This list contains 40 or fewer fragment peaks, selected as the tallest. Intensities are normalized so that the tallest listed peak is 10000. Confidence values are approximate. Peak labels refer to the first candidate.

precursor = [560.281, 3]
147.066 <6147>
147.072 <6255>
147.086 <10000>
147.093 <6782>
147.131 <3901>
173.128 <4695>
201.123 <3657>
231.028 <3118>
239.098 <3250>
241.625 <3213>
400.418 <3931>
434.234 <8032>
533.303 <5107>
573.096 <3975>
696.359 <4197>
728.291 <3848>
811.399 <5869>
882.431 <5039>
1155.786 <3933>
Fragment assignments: 434.234 is y4, 533.303 is y5, 696.359 is y6, 811.399 is y7, 882.431 is y8, 201.123 is b2, 173.128 is a2
Plausible peptides:
1. VTPAEEAVADYVTSAR	90%
Elemental formula: C72H115N19O27 | Calculated monoisotopic mass: 1677.8210 Da | Bonds covered: 6 of 15 | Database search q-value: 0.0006 | Organism: Mycolicibacterium smegmatis | Measured neutral mass: 1677.821 Da | Order taken from the database: V1-T2, P3-V8, T13-R16

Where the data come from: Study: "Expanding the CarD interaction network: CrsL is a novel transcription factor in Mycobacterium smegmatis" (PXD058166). The origin of the sample is Mycolicibacterium smegmatis. The sample: material: cells; genotype: CarD-FLAG; treatment: anhydrotetracycline induction; dose: 1 ng/mL anhydrotetracycline; time: exponential phase (6 h); medium: Middlebrook 7H9 with 0.2% glycerol and 0.05% Tween 80; extract: anti-FLAG immunoprecipitation eluate. The digesting enzyme was trypsin. Precursors were fragmented using HCD; instrument: Orbitrap Fusion Lumos.